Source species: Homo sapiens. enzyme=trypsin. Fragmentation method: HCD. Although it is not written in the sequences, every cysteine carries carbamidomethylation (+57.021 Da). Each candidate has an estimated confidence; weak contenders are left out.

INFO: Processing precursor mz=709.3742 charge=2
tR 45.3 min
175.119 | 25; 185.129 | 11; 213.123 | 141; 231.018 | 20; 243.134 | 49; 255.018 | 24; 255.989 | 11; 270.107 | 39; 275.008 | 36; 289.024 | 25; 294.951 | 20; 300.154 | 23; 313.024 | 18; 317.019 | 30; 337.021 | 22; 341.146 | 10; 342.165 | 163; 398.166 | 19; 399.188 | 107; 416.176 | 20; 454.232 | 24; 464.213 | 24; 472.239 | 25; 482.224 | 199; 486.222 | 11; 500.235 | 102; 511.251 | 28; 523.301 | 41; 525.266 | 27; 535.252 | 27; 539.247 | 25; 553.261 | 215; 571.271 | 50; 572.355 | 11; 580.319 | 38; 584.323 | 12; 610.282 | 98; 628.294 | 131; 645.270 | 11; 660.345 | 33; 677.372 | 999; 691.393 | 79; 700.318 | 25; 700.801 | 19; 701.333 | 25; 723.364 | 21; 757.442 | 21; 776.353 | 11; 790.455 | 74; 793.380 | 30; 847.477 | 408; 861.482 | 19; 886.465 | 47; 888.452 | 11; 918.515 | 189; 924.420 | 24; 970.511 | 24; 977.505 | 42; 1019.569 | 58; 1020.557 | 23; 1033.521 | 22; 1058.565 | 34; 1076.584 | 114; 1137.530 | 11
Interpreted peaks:
mz,ion
175.119,y1
523.301,y5
580.319,y6
677.372,y7
790.455,y8
847.477,y9
918.515,y10
1019.569,y11
1076.584,y12
213.123,b2
342.165,b3
399.188,b4
500.235,b5
571.271,b6
628.294,b7
660.345,y7-NH3
1058.565,y12-H2O
482.224,b5-H2O
553.261,b6-H2O
610.282,b7-H2O
723.364,b8-H2O
185.129,a2
472.239,a5
243.134,internal LE
300.154,internal LEG
Interpretation: (ac)-GLEGTAGLPGPPGPR - confident, 99%
Modified residues: acetylation on the N-terminus | Elemental formula: C62H100N18O20 | Intensity explained: 78% | Backbone bonds with an ion: 10 of 14 | Organism: Homo sapiens | Measured neutral mass: 1416.734 Da